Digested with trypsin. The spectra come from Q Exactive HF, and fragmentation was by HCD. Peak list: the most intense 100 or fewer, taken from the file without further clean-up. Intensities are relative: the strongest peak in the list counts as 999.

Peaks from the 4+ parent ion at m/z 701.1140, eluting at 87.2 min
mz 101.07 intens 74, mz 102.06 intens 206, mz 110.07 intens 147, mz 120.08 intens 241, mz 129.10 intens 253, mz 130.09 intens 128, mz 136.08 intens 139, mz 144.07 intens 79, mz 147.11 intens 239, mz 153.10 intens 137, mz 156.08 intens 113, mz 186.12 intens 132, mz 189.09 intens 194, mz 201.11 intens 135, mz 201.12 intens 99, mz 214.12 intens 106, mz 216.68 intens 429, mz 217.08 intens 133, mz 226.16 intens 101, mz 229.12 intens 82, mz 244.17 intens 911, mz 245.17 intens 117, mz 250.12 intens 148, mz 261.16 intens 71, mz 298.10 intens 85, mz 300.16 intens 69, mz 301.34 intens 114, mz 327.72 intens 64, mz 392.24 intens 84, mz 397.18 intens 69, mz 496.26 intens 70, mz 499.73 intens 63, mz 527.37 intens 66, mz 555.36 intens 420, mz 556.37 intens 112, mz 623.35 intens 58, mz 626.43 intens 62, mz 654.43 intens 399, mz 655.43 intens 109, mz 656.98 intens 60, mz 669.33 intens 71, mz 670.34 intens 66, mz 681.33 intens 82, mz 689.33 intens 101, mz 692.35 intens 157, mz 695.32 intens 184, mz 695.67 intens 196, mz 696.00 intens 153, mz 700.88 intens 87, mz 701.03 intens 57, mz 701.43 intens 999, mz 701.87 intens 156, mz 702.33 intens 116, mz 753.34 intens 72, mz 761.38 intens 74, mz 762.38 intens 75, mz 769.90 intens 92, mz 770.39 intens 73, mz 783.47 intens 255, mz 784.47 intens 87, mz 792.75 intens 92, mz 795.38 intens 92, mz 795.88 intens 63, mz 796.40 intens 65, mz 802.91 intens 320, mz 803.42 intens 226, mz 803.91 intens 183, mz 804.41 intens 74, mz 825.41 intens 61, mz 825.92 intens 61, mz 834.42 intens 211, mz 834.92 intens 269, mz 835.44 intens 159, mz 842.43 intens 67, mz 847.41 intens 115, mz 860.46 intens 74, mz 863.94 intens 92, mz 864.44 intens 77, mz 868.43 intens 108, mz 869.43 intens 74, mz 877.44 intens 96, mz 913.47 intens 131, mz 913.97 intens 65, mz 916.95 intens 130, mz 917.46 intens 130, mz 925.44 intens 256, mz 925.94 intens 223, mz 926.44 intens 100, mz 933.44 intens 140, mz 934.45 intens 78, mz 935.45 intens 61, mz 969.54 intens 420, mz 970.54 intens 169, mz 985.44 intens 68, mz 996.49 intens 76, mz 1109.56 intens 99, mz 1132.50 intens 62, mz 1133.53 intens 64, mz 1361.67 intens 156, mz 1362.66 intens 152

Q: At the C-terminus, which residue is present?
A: The residue is lysine (K).

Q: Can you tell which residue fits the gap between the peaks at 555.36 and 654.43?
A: A gap of 99.07 fits valine (V), residue mass 99.07.

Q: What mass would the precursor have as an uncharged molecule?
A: 2800.427 Da, i.e. (m/z − 1.00728) × 4.

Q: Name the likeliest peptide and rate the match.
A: RVVSIVEADPMPNNAVIHNSWIDPK
Chance of being right: 99%

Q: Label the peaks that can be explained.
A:
| m/z | ion |
|---|---|
| 102.06 | E immonium |
| 110.07 | H immonium |
| 120.08 | b2-NH3(2+) |
| 129.10 | y1-H2O |
| 130.09 | y1-NH3 |
| 147.11 | y1 |
| 226.16 | y2-H2O |
| 244.17 | y2 |
| 245.17 | y2+i |
| 300.16 | VEA internal |
| 327.72 | b6(2+) |
| 392.24 | b7(2+) |
| 397.18 | PNNA internal |
| 527.37 | a5 |
| 555.36 | b5 |
| 556.37 | b5+i |
| 626.43 | a6 |
| 654.43 | b6 |
| 655.43 | b6+i |
| 783.47 | b7 |
| 784.47 | b7+i |
| 802.91 | y14(2+) |
| 803.42 | y14(2+)+i |
| 803.91 | y14(2+)+2i |
| 868.43 | y15(2+) |
| 916.95 | y16(2+) |
| 917.46 | y16(2+)+i |
| 969.54 | b9 |
| 970.54 | b9+i |
| 996.49 | y8 |
| 1109.56 | y9 |